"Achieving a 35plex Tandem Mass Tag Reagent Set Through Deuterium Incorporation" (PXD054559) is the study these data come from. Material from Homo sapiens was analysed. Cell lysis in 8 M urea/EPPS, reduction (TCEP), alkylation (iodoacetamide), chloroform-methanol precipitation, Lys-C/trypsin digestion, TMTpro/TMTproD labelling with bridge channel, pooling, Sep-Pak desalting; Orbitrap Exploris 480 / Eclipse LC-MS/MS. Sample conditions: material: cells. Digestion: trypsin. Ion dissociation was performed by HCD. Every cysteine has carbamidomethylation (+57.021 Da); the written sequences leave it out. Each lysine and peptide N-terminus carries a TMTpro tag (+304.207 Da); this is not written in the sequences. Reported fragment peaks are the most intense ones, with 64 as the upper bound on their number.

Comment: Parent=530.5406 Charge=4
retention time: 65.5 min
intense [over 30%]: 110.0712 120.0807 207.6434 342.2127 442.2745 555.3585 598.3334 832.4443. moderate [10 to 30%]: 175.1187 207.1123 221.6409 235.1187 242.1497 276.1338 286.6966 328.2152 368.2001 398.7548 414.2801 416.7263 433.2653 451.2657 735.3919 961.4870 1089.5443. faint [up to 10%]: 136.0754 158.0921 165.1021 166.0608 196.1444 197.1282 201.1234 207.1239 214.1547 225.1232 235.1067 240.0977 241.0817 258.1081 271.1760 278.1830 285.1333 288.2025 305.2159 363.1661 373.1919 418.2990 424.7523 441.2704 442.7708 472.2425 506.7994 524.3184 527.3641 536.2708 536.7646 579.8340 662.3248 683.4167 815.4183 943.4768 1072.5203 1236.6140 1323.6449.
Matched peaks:
  175.1187 y1
  288.2025 y2
  451.2657 y3
  598.3334 y4
  735.3919 y5
  368.2001 y5(2+)
  832.4443 y6
  416.7263 y6(2+)
  961.4870 y7
  1089.5443 y8
  1236.6140 y9
  1323.6449 y10
  662.3248 y10(2+)
  442.2745 b1
  221.6409 b1(2+)
  555.3585 b2
  278.1830 b2(2+)
  683.4167 b3
  342.2127 b3(2+)
  398.7548 b4(2+)
  579.8340 b7(2+)
  158.0921 y1-NH3
  271.1760 y2-NH3
  815.4183 y6-NH3
  943.4768 y7-H2O
  472.2425 y7-H2O(2+)
  1072.5203 y8-NH3
  536.2708 y8-H2O(2+)
  536.7646 y8-NH3(2+)
  433.2653 b5-H2O(2+)
  506.7994 b6-H2O(2+)
  414.2801 a1
  527.3641 a2
  201.1234 LS internal
  207.1123 SF-CO internal
  207.1239 PH-CO internal
  214.1547 LQ-CO internal
  235.1067 SF internal
  235.1187 PH internal
  240.0977 QE-H2O internal
  242.1497 LQ internal
  258.1081 QE internal
  276.1338 FQ internal
  285.1333 HF internal
  363.1661 SFQ internal
  110.0712 Imm-H
  120.0807 Imm-F
  136.0754 Imm-Y
  305.2159 intact tag
Ranked matches:
1. HLQLSFQEPHFYLR (confidence 99%)
Modified residues: only the fixed ones; Calculated mass: 2118.1335 Da; Bond coverage: 13 of 13; From protein: Forkhead box protein K1 (FOXK1, P85037); Species: Homo sapiens; Measured neutral mass: 2118.133 Da